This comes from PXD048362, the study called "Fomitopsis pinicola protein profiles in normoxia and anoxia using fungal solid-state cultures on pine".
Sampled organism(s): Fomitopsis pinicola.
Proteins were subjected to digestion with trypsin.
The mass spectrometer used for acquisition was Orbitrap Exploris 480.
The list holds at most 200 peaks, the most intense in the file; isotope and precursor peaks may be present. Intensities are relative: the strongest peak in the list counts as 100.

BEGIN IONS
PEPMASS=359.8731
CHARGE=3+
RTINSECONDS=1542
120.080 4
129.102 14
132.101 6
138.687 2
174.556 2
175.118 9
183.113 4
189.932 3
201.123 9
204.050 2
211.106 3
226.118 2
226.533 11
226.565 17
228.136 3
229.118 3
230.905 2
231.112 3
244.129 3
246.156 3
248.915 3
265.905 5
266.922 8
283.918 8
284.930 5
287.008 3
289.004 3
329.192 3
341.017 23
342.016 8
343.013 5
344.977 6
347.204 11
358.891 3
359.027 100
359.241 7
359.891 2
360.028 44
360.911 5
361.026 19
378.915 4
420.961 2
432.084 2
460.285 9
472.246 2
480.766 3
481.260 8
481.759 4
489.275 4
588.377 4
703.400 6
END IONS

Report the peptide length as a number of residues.
It has 9 residues.

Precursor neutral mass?
Result 1076.597 Da; calc: (m/z − 1.00728) × 3.

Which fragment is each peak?
120.080: immonium F | 175.118: y1 | 211.106: b2-NH3 | 228.136: b2 | 246.156: y2 | 329.192: y3-H2O | 347.204: y3 | 460.285: y4 | 480.766: y8-H2O++ | 481.260: y8-NH3++ | 481.759: y8-NH3++ iso1 | 588.377: y5 | 703.400: y6

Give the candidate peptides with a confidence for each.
{"VQFDKITAR": "99%"}

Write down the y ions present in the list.
y1, y2, y3, y4, y5 and y6.